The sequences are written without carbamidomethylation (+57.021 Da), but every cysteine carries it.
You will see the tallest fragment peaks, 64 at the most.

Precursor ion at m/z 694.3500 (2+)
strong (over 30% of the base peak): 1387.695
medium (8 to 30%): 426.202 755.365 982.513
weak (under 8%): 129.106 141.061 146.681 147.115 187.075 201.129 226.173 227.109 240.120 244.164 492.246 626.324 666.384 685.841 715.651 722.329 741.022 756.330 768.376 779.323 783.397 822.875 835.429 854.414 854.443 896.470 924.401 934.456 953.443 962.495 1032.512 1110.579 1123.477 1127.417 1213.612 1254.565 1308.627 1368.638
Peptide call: RGPDSIEVQQMK (99%)
Molecular formula: C57H98N18O20S
Calculated monoisotopic mass: 1386.6925 Da
Matched intensity: 60%
Backbone bonds with an ion: 7 of 11
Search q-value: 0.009
Taxon: Opisthorchis viverrini
Observed mass: 1386.685 Da
Order not fixed by the main ion series: R1-D4, S5-I6
Explained peaks: 1387.695: parent | 755.365: b_7 | 982.513: b_9 | 426.202: b_4 | 962.495: y_8 | 626.324: b_6 | 1110.579: b_10 | 685.841: parent-NH3++ | 1213.612: y_11-H2O | 147.115: y_1 | 854.443: b_8

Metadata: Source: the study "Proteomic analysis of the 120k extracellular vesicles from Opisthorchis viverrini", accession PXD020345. This one is from Opisthorchis viverrini. Recorded for this sample: material: 120k extracellular vesicles from adult worm excretory/secretory products; medium: RPMI 1640 with 1% glucose; extract: intravesicular cargo proteins (sonication release); fraction: gel slice 2. The protease here was trypsin. The data come from TripleTOF 6600.